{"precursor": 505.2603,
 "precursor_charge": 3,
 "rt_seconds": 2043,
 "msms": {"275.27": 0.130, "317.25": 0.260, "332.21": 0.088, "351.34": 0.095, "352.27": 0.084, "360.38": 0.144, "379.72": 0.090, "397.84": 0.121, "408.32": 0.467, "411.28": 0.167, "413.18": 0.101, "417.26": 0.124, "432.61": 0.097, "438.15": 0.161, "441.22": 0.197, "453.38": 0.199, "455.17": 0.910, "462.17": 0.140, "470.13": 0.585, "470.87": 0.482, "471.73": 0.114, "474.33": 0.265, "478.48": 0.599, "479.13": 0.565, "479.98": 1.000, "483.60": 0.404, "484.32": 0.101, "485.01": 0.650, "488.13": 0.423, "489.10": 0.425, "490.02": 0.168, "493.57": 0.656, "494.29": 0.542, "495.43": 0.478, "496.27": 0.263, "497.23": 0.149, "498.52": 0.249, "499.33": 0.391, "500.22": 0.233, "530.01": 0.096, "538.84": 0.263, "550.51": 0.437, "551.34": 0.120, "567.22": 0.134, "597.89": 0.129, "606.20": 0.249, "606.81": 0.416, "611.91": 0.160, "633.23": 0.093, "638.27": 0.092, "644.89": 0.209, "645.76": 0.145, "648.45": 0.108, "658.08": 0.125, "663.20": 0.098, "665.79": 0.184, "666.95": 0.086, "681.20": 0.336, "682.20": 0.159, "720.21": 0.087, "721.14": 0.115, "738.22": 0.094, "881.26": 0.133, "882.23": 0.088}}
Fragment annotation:
317.25 b5^2
397.84 y7^2
417.26 b7^2
438.15 y4
441.22 y8^2
470.13 b4
474.33 b8^2
499.33 parent-H2O^3
538.84 b9^2
567.22 y5
633.23 b5
681.20 y6
682.20 y6 isotope
Match: (+57.02)-KGNIYSLNEGYAK (low, 60%); else K(+57.02)GNIYSLNEGYAK (very low, 5%); else none of these (very low, 35%)
Observed mass: 1512.759 Da

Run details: The protease used was trypsin. Tandem mass spectra were obtained by CID. Fragment m/z values are accurate only to about 0.5.